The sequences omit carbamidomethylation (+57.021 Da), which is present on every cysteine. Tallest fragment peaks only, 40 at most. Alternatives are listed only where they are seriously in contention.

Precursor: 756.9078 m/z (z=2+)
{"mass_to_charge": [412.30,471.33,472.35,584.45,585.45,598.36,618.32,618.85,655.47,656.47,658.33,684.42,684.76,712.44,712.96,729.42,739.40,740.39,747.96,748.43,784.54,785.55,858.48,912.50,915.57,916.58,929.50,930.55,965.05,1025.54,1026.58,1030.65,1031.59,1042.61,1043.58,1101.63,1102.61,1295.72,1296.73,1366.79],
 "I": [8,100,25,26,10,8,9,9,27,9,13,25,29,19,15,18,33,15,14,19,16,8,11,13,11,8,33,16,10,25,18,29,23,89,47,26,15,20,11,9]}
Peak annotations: {"471.33": "y5", "584.45": "y6", "655.47": "y7", "784.54": "y8", "915.57": "y9", "1030.65": "y10", "1101.63": "y11", "412.30": "b4", "598.36": "b6", "729.42": "b7", "858.48": "b8", "929.50": "b9", "1042.61": "b10", "1295.72": "b13", "1366.79": "b14", "712.44": "b7-NH3", "912.50": "b9-NH3", "1025.54": "b10-NH3", "747.96": "precursor-H2O(2+)", "472.35": "y5 13C", "585.45": "y6 13C", "656.47": "y7 13C", "785.55": "y8 13C", "916.58": "y9 13C", "930.55": "b9 13C", "1026.58": "b10-NH3 13C", "1031.59": "y10 13C", "1043.58": "b10 13C", "1102.61": "y11 13C", "1296.73": "b13 13C"}
Peptide: ALNIADMEALPGVAK, probability 99%
Modifications: none
Chemical formula: C66H113N17O21S
Precursor mass error: -0.5 ppm
Bond coverage: 9 of 14
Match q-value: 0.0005
Observed mass: 1511.801 Da
Stretches of unproven order: A1-I4, P11-V13

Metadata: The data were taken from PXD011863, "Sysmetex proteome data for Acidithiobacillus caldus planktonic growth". Taxonomy: Acidithiobacillus caldus. Cells pelleted, proteins acetone-precipitated, urea/thiourea dissolved, reduced, alkylated, digested with LysC and trypsin, STAGE-tip cleanup; nanoUPLC HSS T3 C18, 180 min gradient, LTQ Orbitrap Elite positive mode, CID ion-trap MS/MS. The sample: material: planktonic cells. The digestion used trypsin. Which instrument? LTQ Orbitrap Elite. Fragment tolerance: 0.5 m/z.